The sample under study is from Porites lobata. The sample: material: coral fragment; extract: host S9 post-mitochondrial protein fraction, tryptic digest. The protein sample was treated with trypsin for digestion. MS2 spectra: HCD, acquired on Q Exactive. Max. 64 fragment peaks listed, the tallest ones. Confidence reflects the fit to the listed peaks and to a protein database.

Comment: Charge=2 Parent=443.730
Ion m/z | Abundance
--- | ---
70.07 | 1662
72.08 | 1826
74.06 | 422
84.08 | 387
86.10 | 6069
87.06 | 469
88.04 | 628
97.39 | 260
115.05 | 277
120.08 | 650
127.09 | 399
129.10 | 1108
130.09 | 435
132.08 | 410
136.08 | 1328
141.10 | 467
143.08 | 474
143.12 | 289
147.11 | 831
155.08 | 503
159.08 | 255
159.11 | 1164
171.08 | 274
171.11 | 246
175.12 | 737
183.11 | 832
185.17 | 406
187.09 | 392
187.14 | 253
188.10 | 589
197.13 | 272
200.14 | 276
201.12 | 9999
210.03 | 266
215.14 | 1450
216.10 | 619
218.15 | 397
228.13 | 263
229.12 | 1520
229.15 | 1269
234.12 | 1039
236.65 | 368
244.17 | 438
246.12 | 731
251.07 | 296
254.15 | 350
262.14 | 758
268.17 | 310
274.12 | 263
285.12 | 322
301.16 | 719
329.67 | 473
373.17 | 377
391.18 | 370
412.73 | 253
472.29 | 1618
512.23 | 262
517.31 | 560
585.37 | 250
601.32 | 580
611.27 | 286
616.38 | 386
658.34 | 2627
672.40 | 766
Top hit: DLGPLEDK (0.98)
Theoretical neutral mass: 885.4444 Da | Share of listed intensity explained: 54% | Backbone bonds with an ion: 5 of 7 | Protein match: Calponin-homology (CH) domain-containing protein (PLOB_00033707, A0ABN8P0T3) | Location: 1044-1051 | Neutral mass: 885.445 Da | Order not shown by the fragments: D1-L2, P4-L5
Interpreted peaks: {"y1": 147.11, "y2": 262.14, "y3": 391.18, "y5": 601.32, "y5^2+": 301.16, "y6": 658.34, "b2": 229.12, "y1-18": 129.10, "y1-17": 130.09, "y3-18": 373.17, "a1": 88.04, "a2": 201.12, "int(GP-28)": 127.09, "int(LG-28)": 143.12, "int(GP)": 155.08, "int(LG)": 171.11, "int(LGP)": 268.17, "Imm-P": 70.07, "Imm-K-17": 84.08, "Imm-L/I": 86.10}